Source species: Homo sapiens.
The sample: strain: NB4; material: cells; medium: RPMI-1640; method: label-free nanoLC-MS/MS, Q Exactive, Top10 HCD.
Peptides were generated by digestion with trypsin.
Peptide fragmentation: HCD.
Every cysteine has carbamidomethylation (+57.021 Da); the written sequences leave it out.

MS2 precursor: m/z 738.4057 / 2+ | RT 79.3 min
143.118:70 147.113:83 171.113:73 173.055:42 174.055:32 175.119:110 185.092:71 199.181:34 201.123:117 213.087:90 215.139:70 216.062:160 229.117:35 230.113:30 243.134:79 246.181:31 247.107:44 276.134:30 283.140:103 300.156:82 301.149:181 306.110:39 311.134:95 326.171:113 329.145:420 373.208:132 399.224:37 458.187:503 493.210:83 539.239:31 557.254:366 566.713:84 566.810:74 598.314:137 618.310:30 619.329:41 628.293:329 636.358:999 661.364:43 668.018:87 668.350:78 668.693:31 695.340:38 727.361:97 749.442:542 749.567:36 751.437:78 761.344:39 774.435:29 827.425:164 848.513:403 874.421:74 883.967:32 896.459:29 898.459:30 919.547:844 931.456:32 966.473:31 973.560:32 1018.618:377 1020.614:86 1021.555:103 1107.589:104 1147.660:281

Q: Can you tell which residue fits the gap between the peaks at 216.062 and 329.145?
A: The spacing of 113.083 matches leucine or isoleucine (L/I), whose residue mass is 113.084.

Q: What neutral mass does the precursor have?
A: The expression (m/z − 1.00728) × 2 evaluates to 1474.797 Da.

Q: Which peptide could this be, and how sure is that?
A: (carb)-DGLEVAVLPHNIR (prob. 0.99)

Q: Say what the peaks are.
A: {"143.118": "internal-GL-CO", "171.113": "internal-GL", "175.119": "y1", "201.123": "internal-EV-CO", "215.139": "internal-LE-CO", "216.062": "b2", "229.117": "internal-EV", "243.134": "internal-LE", "300.156": "internal-GLE", "301.149": "a3", "311.134": "b3-H2O", "329.145": "b3", "399.224": "internal-GLEV", "458.187": "b4", "557.254": "b5", "619.329": "y5-NH3", "628.293": "b6", "636.358": "y5", "727.361": "b7", "749.442": "y6", "848.513": "y7", "919.547": "y8", "1018.618": "y9", "1147.660": "y10"}

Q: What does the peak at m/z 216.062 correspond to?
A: Ion b2 is the peak at m/z 216.062: the first 2 residues (DG), charge 1+.

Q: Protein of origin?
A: Protein RRP5 homolog (PDCD11, Q14690), residues 649 to 661.

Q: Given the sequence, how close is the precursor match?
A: Error in ppm: +5.2 (calculated m/z 738.4019).

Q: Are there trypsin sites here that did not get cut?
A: No.